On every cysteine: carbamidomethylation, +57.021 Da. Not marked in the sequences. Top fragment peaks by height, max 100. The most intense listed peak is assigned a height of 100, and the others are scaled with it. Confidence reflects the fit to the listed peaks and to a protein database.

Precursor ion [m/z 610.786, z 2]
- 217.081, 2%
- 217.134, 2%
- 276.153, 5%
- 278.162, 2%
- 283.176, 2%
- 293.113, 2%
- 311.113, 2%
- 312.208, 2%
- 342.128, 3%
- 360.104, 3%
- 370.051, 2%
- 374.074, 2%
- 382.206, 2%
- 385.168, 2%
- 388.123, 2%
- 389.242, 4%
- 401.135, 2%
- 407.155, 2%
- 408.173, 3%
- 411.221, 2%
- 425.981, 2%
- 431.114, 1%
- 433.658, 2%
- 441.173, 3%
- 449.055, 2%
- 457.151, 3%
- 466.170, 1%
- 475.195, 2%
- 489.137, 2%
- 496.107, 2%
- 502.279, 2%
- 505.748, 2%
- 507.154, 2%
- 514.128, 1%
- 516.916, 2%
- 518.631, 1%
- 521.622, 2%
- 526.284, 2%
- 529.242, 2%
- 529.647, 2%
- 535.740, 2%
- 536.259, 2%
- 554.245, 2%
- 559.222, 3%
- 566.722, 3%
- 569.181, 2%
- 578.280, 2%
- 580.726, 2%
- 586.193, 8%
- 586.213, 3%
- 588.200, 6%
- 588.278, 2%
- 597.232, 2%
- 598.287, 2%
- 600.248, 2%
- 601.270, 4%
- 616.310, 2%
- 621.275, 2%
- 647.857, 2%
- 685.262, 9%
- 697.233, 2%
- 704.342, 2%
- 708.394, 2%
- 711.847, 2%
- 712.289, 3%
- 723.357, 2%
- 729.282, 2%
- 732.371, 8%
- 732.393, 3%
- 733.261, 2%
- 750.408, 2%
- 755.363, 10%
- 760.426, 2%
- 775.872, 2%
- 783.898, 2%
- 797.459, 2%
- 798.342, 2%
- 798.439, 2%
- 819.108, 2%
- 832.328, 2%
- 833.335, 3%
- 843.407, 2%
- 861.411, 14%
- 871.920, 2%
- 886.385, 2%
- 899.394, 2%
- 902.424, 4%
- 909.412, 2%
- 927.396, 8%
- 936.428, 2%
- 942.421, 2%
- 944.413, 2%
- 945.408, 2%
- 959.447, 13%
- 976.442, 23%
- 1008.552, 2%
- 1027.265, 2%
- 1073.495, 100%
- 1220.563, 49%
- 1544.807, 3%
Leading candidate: FPDEDEVLEK
Chance of being right: 99%
Modifications: none
Elemental formula: C54H81N11O21
Monoisotopic mass: 1219.5608 Da
Share of listed intensity explained: 56%
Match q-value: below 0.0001
Precursor neutral mass: 1219.557 Da
Order not shown by the fragments: D5-E6, E9-K10
Peaks accounted for: 276.153 y2+, 732.371 y6+, 861.411 y7+, 976.442 y8+, 1073.495 y9+, 733.261 b6+, 832.328 b7+, 945.408 b8+, 843.407 y7-H2O+, 586.213 b5-H2O+, 927.396 b8-H2O+, 217.134 a2+, 1220.563 prec+, 342.128 int(PDE), 457.151 int(PDED), 586.193 int(PDEDE), 685.262 int(PDEDEV)

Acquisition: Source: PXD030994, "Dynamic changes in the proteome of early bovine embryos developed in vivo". The sample originates from Bos taurus. Sample details: strain: Holstein (donor dams); material: pooled embryos; setting: developed in vivo; time: blastocyst. The peptides come from proteins digested with trypsin. Tandem mass spectra were obtained on timsTOF Pro.